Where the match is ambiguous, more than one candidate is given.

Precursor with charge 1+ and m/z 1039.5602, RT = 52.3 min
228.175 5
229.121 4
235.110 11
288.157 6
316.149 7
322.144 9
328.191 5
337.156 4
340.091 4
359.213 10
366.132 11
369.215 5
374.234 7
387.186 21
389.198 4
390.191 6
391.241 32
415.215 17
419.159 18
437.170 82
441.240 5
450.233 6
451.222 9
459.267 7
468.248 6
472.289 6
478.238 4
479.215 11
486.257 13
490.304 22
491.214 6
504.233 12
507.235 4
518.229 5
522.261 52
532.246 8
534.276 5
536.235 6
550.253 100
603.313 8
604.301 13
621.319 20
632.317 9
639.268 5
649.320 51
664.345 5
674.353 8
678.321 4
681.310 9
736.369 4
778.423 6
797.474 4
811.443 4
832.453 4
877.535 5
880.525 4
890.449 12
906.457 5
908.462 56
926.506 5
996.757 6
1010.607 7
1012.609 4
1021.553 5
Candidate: AYSDIVKMI
Posterior probability: 85%
Alternatives: GYTDIVKML - 15%
Molecular formula: C47H78N10O14S
Calculated monoisotopic mass: 1038.5420 Da
Error: +10.5 ppm
Matched intensity: 62%
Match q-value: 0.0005
Protein match: Serine/threonine-protein phosphatase 2A 56 kDa regulatory subunit alpha isoform (PPP2R5A, Q15172)
Organism: Homo sapiens
Measured neutral mass: 1038.553 Da
Fragment assignments, taking the likeliest candidate: {"550.253": "b5", "437.170": "b4", "908.462": "b8", "522.261": "a5", "649.320": "b6", "391.241": "y3", "490.304": "y4", "419.159": "b4-18", "890.449": "b8-18", "479.215": "internal YSDI", "366.132": "internal YSD", "235.110": "b2", "359.213": "internal VKM", "322.144": "b3", "532.246": "b5-18", "316.149": "internal SDI", "228.175": "internal VK", "1021.553": "p-18", "328.191": "internal DIV", "229.121": "internal DI"}

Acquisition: Origin (species): Homo sapiens. Experimental condition: material: pancreatic islets; clinical group: non-diabetic donor; treatment: none (untreated); extract: HLA class I-bound peptides (W6/32 immunoprecipitation). No protease digestion was performed before the peptides were measured. Mass spectrometer used: timsTOF SCP.